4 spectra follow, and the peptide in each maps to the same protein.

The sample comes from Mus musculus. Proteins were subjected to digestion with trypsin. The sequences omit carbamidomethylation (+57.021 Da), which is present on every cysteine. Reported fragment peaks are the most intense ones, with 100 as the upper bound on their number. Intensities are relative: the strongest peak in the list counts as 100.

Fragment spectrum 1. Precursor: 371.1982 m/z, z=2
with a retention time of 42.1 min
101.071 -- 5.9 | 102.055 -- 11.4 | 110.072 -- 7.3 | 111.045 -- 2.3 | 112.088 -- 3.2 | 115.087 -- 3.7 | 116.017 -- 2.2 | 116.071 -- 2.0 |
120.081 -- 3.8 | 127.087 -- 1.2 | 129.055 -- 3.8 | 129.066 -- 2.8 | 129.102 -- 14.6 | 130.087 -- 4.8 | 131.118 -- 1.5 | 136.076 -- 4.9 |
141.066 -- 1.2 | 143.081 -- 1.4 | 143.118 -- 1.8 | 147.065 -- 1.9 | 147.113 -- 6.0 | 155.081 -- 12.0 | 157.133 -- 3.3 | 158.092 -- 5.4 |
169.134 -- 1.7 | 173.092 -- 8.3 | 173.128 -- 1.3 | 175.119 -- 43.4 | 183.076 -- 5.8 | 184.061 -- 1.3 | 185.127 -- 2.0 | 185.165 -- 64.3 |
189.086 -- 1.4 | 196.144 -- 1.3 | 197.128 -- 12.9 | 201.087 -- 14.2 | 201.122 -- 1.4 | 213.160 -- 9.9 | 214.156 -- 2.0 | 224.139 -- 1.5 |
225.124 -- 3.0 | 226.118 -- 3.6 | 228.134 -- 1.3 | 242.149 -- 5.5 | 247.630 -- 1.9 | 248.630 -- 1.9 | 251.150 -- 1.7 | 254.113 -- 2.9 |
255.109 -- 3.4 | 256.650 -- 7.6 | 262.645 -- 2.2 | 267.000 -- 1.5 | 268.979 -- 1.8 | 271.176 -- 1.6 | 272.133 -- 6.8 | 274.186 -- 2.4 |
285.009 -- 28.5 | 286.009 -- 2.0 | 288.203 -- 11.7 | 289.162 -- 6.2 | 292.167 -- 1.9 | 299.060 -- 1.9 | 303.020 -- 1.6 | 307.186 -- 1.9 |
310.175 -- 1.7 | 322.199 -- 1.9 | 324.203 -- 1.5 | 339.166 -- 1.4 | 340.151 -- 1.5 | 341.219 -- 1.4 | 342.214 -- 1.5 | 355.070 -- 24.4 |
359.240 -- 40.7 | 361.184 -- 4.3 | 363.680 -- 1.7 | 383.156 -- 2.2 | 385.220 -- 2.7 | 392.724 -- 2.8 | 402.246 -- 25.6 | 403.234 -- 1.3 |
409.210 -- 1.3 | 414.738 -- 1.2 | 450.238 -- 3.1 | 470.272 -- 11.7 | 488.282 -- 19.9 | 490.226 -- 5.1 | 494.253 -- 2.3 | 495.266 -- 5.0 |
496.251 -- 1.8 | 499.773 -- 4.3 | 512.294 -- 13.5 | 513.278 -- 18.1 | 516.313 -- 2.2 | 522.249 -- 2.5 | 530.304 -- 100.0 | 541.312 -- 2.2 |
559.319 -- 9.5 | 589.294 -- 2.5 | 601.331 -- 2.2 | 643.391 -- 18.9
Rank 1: (pyro)-QAAEAIR, confident
Fragment annotation: 101.071 imm. Q | 102.055 imm. E | 112.088 imm. R-NH3 | 155.081 a2+ | 158.092 y1-NH3+ | 175.119 y1+ | 183.076 b2+ | 226.118 a3+ | 254.113 b3+ | 271.176 y2-NH3+ | 288.203 y2+ | 342.214 y3-NH3+ | 359.240 y3+ | 383.156 b4+ | 470.272 y4-H2O+ | 488.282 y4+ | 541.312 y5-H2O+ | 559.319 y5+

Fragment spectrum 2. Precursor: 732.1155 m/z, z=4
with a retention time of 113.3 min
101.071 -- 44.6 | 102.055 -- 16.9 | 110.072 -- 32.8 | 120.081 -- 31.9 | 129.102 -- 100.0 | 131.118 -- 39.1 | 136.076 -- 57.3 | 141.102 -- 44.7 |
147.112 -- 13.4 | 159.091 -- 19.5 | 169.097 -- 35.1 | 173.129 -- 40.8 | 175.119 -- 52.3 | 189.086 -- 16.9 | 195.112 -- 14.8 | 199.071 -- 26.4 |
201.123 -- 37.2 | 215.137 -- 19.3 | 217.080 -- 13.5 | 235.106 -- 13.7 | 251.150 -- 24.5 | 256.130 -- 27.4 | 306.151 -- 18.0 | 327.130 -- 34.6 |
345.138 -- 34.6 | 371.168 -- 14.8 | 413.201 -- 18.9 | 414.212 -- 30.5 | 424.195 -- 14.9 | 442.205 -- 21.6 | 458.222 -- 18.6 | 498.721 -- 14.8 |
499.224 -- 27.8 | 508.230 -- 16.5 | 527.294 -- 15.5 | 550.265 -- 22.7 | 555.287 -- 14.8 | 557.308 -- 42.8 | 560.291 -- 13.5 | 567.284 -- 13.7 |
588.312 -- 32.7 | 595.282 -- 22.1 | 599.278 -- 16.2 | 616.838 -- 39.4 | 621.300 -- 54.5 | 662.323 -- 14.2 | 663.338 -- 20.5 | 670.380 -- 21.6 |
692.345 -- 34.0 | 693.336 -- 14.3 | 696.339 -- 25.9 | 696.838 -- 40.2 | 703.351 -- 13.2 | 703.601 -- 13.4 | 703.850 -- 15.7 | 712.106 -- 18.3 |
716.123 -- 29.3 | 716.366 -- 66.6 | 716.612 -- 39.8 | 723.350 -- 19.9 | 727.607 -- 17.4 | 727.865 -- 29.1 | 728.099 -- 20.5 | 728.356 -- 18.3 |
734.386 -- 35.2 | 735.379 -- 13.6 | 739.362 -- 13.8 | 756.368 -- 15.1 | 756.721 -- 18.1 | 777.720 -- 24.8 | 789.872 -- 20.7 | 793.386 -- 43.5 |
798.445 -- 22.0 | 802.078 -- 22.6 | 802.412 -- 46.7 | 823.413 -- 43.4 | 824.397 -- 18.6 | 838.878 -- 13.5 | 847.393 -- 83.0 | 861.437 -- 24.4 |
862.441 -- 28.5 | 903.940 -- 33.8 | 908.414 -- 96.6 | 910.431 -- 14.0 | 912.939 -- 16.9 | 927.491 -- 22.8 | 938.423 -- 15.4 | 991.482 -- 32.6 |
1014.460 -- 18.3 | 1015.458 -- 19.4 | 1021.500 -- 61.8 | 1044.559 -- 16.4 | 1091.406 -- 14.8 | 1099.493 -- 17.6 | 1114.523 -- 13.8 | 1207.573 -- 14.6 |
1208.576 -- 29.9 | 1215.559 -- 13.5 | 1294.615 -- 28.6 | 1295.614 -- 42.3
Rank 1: DTQLHLDDALRGQDDLKEQLAM(ox)VER, confident
Fragment annotation: 101.071 imm. Q | 102.055 imm. E | 110.072 imm. H | 175.119 y1+ | 189.086 a2+ | 199.071 b2-H2O+ | 217.080 b2+ | 327.130 b3-H2O+ | 345.138 b3+ | 458.222 b4+ | 550.265 y4+ | 560.291 y9++ | 567.284 a5+ | 595.282 b5+ | 616.838 y10++ | 621.300 y5+ | 663.338 y17+++ | 703.351 y24++++ | 703.601 y24++++ iso1 | 703.850 y24++++ iso2 | 716.366 y6-H2O+ | 723.350 b13-H2O++ | 727.607 precursor-H2O++++ | 727.865 precursor-NH3++++ | 734.386 y6+ | 777.720 y20+++ | 789.872 b14++ | 798.445 y7-CH4SO+ | 823.413 y21+++ | 824.397 y14++ | 838.878 b15-NH3++ | 847.393 b15++ | 862.441 y7+ | 903.940 b16++ | 927.491 y8-CH4SO+ | 938.423 b8+ | 991.482 y8+
Probably mixed in: APSWIDTGLSEMR/2 at m/z 731.85, with 169.097 b2+ | 256.130 b3+ | 442.205 b4+ | 555.287 b5+ | 793.386 y7+ | 908.414 y8+ | 1021.500 y9+ | 1207.573 y10+

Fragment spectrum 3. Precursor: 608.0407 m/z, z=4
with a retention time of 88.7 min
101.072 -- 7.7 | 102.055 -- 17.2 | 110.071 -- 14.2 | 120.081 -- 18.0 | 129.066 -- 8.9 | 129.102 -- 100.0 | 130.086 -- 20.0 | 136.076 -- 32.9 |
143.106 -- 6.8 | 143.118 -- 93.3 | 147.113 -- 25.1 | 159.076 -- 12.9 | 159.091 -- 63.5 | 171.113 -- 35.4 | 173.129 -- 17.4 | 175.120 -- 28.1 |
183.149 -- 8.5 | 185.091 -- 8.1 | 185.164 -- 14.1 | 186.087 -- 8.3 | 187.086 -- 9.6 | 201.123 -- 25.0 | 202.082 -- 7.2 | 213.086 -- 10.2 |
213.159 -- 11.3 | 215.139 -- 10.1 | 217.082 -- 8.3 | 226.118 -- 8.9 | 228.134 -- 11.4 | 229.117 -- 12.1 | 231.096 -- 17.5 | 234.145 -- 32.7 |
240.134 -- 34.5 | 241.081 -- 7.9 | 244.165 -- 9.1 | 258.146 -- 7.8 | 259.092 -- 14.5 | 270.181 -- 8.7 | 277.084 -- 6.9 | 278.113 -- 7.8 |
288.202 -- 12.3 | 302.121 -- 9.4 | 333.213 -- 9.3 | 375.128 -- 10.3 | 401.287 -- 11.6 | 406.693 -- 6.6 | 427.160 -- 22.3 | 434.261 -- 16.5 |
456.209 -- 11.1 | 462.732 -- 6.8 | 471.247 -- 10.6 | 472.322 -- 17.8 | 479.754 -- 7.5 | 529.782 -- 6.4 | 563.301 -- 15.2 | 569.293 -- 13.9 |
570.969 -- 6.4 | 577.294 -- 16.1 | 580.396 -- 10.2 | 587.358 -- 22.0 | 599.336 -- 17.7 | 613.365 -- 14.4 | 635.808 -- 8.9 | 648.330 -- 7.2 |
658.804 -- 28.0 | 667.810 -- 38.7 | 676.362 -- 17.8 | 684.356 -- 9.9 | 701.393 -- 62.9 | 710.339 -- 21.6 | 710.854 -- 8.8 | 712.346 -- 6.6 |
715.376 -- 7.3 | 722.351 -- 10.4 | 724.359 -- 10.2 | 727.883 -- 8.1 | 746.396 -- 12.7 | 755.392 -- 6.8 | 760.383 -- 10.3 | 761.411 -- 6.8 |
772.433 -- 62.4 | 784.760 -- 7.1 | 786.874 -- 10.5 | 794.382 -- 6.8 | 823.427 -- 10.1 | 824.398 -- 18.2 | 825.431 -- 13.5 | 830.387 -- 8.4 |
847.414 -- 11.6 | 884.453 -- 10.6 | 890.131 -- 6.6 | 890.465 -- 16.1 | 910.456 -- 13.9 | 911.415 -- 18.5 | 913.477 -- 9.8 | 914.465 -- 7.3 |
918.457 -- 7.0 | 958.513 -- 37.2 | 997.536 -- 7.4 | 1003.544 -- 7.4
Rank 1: EKSELKM(ox)EIDDLASNM(ox)ETVSK, confident
Fragment annotation: 102.055 a1+ | 129.102 y1-H2O+ | 130.086 y1-NH3+ | 147.113 y1+ | 234.145 y2+ | 240.134 b2-H2O+ | 258.146 b2+ | 333.213 y3+ | 434.261 y4+ | 456.209 y8++ | 563.301 y5+ | 569.293 b5-H2O+ | 658.804 b11-H2O++ | 667.810 b11++ | 710.339 y6+ | 724.359 b12++ | 760.383 y7-CH4SO+ | 794.382 b14-H2O++ | 847.414 y8-CH4SO+ | 911.415 y8+ | 918.457 y9-CH4SO+

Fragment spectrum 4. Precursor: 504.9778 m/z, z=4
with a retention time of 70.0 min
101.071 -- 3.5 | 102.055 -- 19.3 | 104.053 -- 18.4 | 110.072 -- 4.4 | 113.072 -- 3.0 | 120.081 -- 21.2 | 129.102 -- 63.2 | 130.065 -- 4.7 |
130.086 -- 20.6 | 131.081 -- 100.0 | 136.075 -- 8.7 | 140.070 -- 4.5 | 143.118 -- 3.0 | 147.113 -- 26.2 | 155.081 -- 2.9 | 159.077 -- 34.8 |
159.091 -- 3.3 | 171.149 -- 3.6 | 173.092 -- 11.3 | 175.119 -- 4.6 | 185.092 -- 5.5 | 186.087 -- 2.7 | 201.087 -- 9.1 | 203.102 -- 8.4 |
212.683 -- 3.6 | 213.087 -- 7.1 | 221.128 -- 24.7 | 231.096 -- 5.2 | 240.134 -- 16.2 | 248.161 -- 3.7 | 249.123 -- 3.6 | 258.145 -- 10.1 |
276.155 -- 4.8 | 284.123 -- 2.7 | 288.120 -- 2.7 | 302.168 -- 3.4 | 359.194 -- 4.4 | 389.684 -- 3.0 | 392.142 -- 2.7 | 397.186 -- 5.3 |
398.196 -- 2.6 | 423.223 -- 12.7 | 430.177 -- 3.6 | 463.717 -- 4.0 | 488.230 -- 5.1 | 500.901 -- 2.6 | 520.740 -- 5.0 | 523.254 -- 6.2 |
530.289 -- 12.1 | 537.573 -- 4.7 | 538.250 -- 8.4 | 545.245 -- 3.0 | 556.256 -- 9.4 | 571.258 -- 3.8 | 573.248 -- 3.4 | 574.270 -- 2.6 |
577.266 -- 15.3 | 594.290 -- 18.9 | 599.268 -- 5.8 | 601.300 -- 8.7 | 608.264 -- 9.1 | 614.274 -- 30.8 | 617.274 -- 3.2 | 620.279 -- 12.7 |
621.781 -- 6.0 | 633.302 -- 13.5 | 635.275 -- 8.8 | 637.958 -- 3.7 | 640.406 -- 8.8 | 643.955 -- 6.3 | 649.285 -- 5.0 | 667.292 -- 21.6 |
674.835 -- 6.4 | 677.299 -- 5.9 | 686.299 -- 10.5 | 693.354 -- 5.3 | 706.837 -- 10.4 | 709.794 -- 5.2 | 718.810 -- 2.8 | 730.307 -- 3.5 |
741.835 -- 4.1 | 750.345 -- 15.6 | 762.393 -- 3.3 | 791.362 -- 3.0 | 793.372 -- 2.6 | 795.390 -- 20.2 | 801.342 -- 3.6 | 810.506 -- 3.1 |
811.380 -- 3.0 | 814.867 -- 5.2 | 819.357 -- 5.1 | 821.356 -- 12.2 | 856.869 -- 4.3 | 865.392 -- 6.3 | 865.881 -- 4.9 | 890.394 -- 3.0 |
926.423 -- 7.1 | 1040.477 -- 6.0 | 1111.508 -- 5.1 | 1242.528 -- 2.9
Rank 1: SAETEKEMANMKEDFEK, confident
Fragment annotation: 102.055 imm. E | 104.053 imm. M | 120.081 imm. F | 129.102 y1-H2O+ | 130.086 y1-NH3+ | 131.081 a2+ | 147.113 y1+ | 159.077 b2+ | 173.092 int AE-CO | 186.087 int AN | 201.087 int AE | 203.102 int ET-CO | 213.087 int ET-H2O | 231.096 int ET | 258.145 y2-H2O+ | 276.155 y2+ | 288.120 b3+ | 359.194 int TEK | 389.684 y6-NH3++ | 392.142 int EDF | 398.196 y6++ | 423.223 y3+ | 463.717 y7++ | 520.740 y8++ | 538.250 y4+ | 556.256 y9++ | 577.266 y14+++ | 620.279 y15+++ | 621.781 y10++ | 643.955 y16+++ | 649.285 y5-H2O+ | 667.292 y5+ | 677.299 y11-H2O++ | 686.299 y11++ | 741.835 y12-NH3++ | 750.345 y12++ | 795.390 y6+ | 814.867 y13++ | 856.869 y14-NH3++ | 865.392 y14++ | 926.423 y7+ | 1040.477 y8+ | 1111.508 y9+

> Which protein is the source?
Myosin-4 (Myh4, Q5SX39).